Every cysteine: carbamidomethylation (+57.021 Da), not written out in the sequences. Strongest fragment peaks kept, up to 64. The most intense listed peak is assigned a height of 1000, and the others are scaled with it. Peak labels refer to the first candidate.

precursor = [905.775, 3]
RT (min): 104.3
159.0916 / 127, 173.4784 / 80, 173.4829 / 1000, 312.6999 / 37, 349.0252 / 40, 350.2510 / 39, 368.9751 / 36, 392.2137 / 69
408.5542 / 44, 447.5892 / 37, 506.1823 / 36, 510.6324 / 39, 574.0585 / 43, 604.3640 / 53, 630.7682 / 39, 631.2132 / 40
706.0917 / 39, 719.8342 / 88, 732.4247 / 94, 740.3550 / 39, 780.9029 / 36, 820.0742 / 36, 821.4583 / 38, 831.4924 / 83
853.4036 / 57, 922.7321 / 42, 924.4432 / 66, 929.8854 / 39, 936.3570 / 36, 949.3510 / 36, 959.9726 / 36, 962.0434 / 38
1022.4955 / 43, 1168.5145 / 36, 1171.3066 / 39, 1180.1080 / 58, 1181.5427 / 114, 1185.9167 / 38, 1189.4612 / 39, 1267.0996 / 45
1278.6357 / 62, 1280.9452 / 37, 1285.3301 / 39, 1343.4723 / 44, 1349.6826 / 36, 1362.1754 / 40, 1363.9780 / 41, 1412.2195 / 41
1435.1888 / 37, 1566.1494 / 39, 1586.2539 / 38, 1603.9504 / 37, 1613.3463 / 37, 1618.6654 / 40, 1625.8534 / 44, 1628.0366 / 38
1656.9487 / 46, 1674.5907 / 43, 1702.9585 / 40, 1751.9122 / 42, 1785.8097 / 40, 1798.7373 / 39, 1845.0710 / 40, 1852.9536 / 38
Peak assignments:
ion	m/z
y4	392.2137
y6	604.3640
b13^2	719.8342
y8	732.4247
y9	831.4924
b8	853.4036
b9	924.4432
b11	1181.5427
Top hit: DAVTHLTDAQEWAGNGSMVGAIVGSTK - 0.90
Intensity explained: 16%
Backbone bonds with an ion: 8 of 26
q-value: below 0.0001
Measured neutral mass: 2714.303 Da
Order not fixed by the main ion series: D1-D8, Q10-E11, W12-A13, G14-M18, G20-A21, I22-V23, G24-K27

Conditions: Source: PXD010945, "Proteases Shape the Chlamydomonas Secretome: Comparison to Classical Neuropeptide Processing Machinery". This one is from Chlamydomonas reinhardtii. Sample details: material: soluble secretome of mating gametes; extract: SDS-PAGE gel slice, tryptic digest. The enzyme used for digestion was trypsin. Fragmentation by HCD; spectra measured on Orbitrap Fusion.